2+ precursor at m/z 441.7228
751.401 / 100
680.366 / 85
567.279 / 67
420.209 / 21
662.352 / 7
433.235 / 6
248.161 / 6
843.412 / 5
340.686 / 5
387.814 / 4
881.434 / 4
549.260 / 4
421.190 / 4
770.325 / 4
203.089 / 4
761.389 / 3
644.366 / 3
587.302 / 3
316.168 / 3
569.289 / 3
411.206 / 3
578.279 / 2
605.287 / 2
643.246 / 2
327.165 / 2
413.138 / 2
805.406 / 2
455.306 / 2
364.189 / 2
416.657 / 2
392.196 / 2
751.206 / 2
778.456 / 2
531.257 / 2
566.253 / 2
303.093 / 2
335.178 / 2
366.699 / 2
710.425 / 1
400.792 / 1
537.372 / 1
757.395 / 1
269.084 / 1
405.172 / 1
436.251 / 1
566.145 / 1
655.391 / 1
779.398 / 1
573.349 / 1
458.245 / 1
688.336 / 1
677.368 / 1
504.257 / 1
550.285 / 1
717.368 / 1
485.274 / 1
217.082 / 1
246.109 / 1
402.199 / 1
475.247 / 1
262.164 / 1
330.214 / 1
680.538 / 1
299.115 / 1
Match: MALFGDTK [99%]
PTMs: none; Formula: C39H63N9O12S; Backbone bonds with an ion: 5 of 7; Precursor neutral mass: 881.431 Da
Matched peaks:
751.401 / 100 y7
680.366 / 85 y6
567.279 / 67 y5
420.209 / 21 y4
662.352 / 7 y6-H2O
433.235 / 6 ?
248.161 / 6 y2
843.412 / 5 ?
340.686 / 5 y6++
387.814 / 4 ?
881.434 / 4 ?
549.260 / 4 ?
421.190 / 4 ?
770.325 / 4 ?
203.089 / 4 ?
761.389 / 3 ?
644.366 / 3 ?
587.302 / 3 ?
316.168 / 3 b3
569.289 / 3 ?
411.206 / 3 ?
578.279 / 2 ?
605.287 / 2 ?
643.246 / 2 ?
327.165 / 2 ?
413.138 / 2 ?
805.406 / 2 ?
455.306 / 2 ?
364.189 / 2 ?
416.657 / 2 ?
392.196 / 2 ?
751.206 / 2 ?
778.456 / 2 ?
531.257 / 2 ?
566.253 / 2 ?
303.093 / 2 ?
335.178 / 2 ?
366.699 / 2 ?
710.425 / 1 ?
400.792 / 1 ?
537.372 / 1 ?
757.395 / 1 ?
269.084 / 1 ?
405.172 / 1 ?
436.251 / 1 ?
566.145 / 1 ?
655.391 / 1 ?
779.398 / 1 ?
573.349 / 1 ?
458.245 / 1 ?
688.336 / 1 ?
677.368 / 1 ?
504.257 / 1 ?
550.285 / 1 ?
717.368 / 1 ?
485.274 / 1 ?
217.082 / 1 int(DT)
246.109 / 1 ?
402.199 / 1 y4-H2O
475.247 / 1 ?
262.164 / 1 ?
330.214 / 1 ?
680.538 / 1 ?
299.115 / 1 ?

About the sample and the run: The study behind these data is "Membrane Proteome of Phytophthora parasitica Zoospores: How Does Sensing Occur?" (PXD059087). The sample is from Phytophthora nicotianae. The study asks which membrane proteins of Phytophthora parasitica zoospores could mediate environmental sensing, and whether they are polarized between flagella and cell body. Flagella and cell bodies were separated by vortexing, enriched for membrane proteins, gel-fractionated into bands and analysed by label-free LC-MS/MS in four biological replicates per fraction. Conditions of this sample: material: zoospore flagella membrane fraction; time: zoospore stage; medium: V8 liquid medium, then 2% water agar for 7 days, zoospores released in water; extract: membrane-enriched (Mem-PER), SDS-PAGE gel band in-gel tryptic digest. The enzyme used for digestion was trypsin. Source instrument: timsTOF Pro.